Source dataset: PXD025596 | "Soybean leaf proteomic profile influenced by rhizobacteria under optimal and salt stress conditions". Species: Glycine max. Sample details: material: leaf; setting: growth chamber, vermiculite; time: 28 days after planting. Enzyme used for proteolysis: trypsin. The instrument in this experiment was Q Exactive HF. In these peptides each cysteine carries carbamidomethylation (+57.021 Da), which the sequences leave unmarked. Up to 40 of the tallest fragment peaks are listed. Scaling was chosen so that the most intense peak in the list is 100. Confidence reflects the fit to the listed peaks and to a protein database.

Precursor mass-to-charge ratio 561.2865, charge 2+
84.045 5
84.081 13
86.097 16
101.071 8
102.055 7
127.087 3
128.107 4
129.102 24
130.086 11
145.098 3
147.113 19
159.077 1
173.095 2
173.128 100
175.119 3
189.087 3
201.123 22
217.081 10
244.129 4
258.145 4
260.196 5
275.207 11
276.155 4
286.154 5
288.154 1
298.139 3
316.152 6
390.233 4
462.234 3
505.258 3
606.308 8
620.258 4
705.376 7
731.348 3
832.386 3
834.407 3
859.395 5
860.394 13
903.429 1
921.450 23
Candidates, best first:
- TVSEVTDDKK, 99%
Modified residues: none
Formula: C46H80N12O20
Precursor mass error: -2.4 ppm
Bonds covered: 8 of 9
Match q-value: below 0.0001
Precursor neutral mass: 1120.558 Da
Residues whose order the peaks leave open: T1-V2
Fragment matches:
| m/z | ion |
|---|---|
| 173.13 | a2 |
| 129.10 | y1-H2O |
| 921.45 | y8 |
| 201.12 | b2 |
| 147.11 | y1 |
| 84.08 | imm(K-NH3) |
| 275.21 | y2 |
| 130.09 | y1-NH3 |
| 217.08 | int. SE |
| 606.31 | y5 |
| 102.06 | imm(E) |
| 705.38 | y6 |
| 316.15 | int. VSE |
| 84.05 | imm(E-H2O) |
| 390.23 | y3 |
| 244.13 | int. DK |
| 189.09 | int. SE-CO |
| 505.26 | y4 |
| 298.14 | int. VSE-H2O |
| 288.15 | b3 |